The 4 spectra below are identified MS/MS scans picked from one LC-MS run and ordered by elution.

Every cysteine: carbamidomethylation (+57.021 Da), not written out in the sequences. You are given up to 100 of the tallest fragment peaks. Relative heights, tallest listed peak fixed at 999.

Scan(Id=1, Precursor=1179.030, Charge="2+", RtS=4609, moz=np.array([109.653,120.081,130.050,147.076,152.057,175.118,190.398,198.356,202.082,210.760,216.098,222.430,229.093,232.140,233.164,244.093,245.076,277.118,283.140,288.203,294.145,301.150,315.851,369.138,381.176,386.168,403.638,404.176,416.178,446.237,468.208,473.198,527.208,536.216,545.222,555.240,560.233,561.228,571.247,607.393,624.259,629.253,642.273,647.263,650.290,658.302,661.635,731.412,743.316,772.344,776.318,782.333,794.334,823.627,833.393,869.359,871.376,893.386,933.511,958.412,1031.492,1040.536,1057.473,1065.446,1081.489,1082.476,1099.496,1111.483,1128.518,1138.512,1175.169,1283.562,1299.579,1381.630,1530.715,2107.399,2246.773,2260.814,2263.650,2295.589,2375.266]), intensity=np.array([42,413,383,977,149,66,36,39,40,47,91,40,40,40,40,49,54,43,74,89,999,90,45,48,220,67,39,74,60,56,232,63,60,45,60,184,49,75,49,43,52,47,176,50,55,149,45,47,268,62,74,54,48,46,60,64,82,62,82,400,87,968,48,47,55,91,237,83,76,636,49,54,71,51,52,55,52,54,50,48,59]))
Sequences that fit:
1. NSVDELNNNVEAVSQTSSSSFQ selected as M+1 (90%)
Monoisotopic mass: 2355.0462 Da
Bond coverage: 18 of 21
Fragment ions: 120.081 is F immonium; 130.050 is y1-NH3; 147.076 is y1; 202.082 is b2; 216.098 is int(SQ); 229.093 is int(NN); 245.076 is int(DE); 277.118 is y2-NH3; 283.140 is b3-H2O; 294.145 is y2; 301.150 is b3; 381.176 is y3; 404.176 is int(SQTS); 416.178 is b4; 468.208 is y4; 527.208 is b5-H2O; 545.222 is b5; 555.240 is y5; 624.259 is y6-H2O; 642.273 is y6; 658.302 is b6; 743.316 is y7; 772.344 is b7; 869.359 is b8-NH3; 871.376 is y8; 958.412 is y9; 1057.473 is y10; 1081.489 is b10-H2O; 1082.476 is b10-NH3; 1099.496 is b10; 1111.483 is y11-NH3; 1128.518 is y11; 1299.579 is b12; 1381.630 is b13-NH3

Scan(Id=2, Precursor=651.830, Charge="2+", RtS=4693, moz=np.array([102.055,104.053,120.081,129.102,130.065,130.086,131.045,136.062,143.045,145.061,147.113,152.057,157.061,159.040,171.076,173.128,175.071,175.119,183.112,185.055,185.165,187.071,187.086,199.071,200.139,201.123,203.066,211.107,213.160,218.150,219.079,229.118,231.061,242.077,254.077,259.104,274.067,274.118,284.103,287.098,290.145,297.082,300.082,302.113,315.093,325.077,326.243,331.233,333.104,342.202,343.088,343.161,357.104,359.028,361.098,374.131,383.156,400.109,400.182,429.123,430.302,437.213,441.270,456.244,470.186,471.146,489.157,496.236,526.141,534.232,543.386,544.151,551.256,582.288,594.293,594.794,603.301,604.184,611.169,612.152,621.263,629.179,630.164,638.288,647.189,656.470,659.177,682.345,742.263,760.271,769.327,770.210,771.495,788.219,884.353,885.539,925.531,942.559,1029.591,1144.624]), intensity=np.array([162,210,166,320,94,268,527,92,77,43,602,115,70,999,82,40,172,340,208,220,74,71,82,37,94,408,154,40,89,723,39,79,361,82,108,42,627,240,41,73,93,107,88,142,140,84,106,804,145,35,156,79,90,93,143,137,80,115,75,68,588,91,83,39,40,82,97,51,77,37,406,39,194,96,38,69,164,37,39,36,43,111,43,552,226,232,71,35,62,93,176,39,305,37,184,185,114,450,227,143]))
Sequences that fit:
1. (carb)-DDSGNDIIVLAK (99%)
Monoisotopic mass: 1301.6463 Da
Bond coverage: 11 of 11
Fragment ions: 129.102 is y1-H2O; 130.086 is y1-NH3; 131.045 is a1; 145.061 is int(SG); 147.113 is y1; 159.040 is b1; 175.071 is int(DS-CO); 185.055 is int(DS-H2O); 185.165 is int(IV-CO); 200.139 is y2-H2O; 201.123 is y2-NH3; 203.066 is int(DS); 213.160 is int(IV); 218.150 is y2; 229.118 is int(DI); 259.104 is int(SGN); 274.067 is b2; 287.098 is int(GND); 326.243 is int(IIV); 331.233 is y3; 333.104 is a3; 342.202 is int(DII); 343.088 is b3-H2O; 343.161 is int(NDI); 361.098 is b3; 374.131 is int(DSGN); 400.109 is b4-H2O; 400.182 is int(GNDI); 430.302 is y4; 441.270 is int(DIIV); 456.244 is int(NDII); 543.386 is y5; 629.179 is b6-H2O; 630.164 is b6-NH3; 647.189 is b6; 656.470 is y6; 742.263 is b7-H2O; 760.271 is b7; 771.495 is y7; 885.539 is y8; 925.531 is y9-NH3; 942.559 is y9; 1029.591 is y10; 1144.624 is y11

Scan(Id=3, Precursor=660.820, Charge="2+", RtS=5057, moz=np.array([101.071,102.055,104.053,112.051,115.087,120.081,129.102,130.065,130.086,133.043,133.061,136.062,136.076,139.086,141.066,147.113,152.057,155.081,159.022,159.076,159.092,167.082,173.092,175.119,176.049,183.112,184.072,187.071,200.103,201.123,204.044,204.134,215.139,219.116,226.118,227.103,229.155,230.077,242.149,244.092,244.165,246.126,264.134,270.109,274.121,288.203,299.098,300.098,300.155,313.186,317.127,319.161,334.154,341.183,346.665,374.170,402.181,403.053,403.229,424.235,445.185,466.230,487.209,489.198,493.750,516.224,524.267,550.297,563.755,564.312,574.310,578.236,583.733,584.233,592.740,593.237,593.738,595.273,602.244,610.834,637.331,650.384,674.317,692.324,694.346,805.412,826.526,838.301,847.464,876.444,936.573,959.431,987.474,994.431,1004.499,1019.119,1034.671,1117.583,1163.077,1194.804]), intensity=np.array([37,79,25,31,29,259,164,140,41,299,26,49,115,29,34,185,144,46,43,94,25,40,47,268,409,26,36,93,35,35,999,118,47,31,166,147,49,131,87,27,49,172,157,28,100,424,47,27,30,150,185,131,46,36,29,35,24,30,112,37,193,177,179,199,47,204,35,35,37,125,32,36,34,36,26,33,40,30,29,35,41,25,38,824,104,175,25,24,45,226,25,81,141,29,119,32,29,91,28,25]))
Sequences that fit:
1. (carb)-CIQALPEFDGK (99%)
Monoisotopic mass: 1319.6180 Da
Bond coverage: 10 of 10
Fragment ions: 101.071 is Q immonium; 102.055 is E immonium; 120.081 is F immonium; 129.102 is y1-H2O; 130.086 is y1-NH3; 133.043 is C(cam) immonium; 147.113 is y1; 176.049 is a1; 200.103 is int(QA); 204.044 is b1; 204.134 is y2; 227.103 is int(PE); 242.149 is int(IQ); 313.186 is int(IQA); 317.127 is b2; 319.161 is y3; 346.665 is y6++; 374.170 is int(PEF); 445.185 is b3; 466.230 is y4; 489.198 is int(PEFD); 493.750 is y9-H2O++; 516.224 is b4; 550.297 is y10-H2O++; 595.273 is y5; 674.317 is y6-H2O; 692.324 is y6; 805.412 is y7; 876.444 is y8; 987.474 is y9-NH3; 1004.499 is y9; 1117.583 is y10

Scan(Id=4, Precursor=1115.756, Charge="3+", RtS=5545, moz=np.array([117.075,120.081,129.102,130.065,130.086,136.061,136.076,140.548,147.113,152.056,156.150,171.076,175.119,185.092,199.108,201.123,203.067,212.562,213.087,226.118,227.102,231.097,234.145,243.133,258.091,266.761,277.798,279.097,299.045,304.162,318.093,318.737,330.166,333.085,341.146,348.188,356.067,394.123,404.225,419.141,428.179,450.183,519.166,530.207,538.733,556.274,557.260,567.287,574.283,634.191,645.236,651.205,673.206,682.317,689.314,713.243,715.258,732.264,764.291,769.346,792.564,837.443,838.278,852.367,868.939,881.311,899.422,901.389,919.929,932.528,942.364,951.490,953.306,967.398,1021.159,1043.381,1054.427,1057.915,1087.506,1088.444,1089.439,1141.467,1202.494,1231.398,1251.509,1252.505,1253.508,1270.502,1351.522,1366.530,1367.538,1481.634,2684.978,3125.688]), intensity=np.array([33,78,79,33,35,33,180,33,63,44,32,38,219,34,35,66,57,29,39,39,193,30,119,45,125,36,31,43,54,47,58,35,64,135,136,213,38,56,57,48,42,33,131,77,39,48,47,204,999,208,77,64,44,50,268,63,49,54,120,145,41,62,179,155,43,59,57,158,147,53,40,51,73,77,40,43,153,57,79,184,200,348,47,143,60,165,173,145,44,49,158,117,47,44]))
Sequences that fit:
1. N(deam)GCWDGFDYDPETSDDSLESSDYDPENSK (99%)
Monoisotopic mass: 3344.2372 Da
Bond coverage: 16 of 28
Fragment ions: 120.081 is F immonium; 129.102 is y1-H2O; 130.086 is y1-NH3; 136.076 is Y immonium; 147.113 is y1; 185.092 is int(DP-CO); 199.108 is int(PE-CO); 201.123 is int(SL); 203.067 is int(SD); 213.087 is int(DP); 227.102 is int(PE); 231.097 is int(ET); 234.145 is y2; 243.133 is int(LE); 279.097 is int(DY); 318.093 is int(SDD); 330.166 is int(SLE); 333.085 is b3; 341.146 is int(PEN); 348.188 is y3; 394.123 is int(DYD); 419.141 is int(TSDD); 428.179 is int(PENS); 519.166 is b4; 530.207 is int(PETSD); 556.274 is y5-H2O; 557.260 is y5-NH3; 574.283 is y5; 634.191 is b5; 645.236 is int(PETSDD); 673.206 is b6-H2O; 689.314 is y6; 838.278 is b7; 852.367 is y7; 953.306 is b8; 967.398 is y8; 1054.427 is y9; 1057.915 is y19++; 1141.467 is y10; 1231.398 is b10; 1252.505 is y11-H2O; 1253.508 is y11-H2O iso1; 1270.502 is y11

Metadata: Species of origin: Homo sapiens. Conditions of this sample: method: Q Exactive. Frag. method: HCD.